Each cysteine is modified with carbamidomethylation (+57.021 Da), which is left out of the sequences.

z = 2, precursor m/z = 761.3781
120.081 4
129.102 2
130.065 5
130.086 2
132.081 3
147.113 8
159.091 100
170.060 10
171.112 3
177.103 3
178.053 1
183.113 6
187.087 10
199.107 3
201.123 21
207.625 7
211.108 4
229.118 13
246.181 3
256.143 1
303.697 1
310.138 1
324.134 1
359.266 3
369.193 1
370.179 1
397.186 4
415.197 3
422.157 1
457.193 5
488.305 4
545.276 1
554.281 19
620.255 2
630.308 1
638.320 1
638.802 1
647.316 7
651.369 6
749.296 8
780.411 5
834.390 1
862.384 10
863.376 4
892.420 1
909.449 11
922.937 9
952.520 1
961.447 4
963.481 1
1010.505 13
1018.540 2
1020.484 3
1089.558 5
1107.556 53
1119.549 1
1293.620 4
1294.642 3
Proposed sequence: EVWPTEEYELVK (confident)
Mods: none | Formula: C71H104N14O23 | Calculated mass: 1520.7399 Da | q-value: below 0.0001
Fragment matches: 159.091 [immonium W] | 1107.556 [y9] | 201.123 [a2] | 554.281 [y9++] | 229.118 [b2] | 1010.505 [y8] | 909.449 [y7] | 147.113 [y1] | 749.296 [PTEEYE internal] | 647.316 [y10++] | 651.369 [y5] | 780.411 [y6] | 457.193 [PTEE internal] | 1089.558 [y9-H2O] | 397.186 [b3-H2O] | 1293.620 [y10] | 211.108 [b2-H2O] | 488.305 [y4] | 415.197 [b3] | 199.107 [PT internal] | 359.266 [y3] | 246.181 [y2] | 171.112 [PT-CO internal] | 130.086 [y1-NH3] | 620.255 [PTEEY internal] | 129.102 [y1-H2O] | 892.420 [y7-NH3] | 638.320 [y10-H2O++] | 422.157 [EEY internal] | 638.802 [y10-NH3++] | 545.276 [y9-H2O++]

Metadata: Sample species: Amycolatopsis mediterranei S699. Experimental condition: material: cells. Proteins were digested with trypsin. The instrument used was Q Exactive.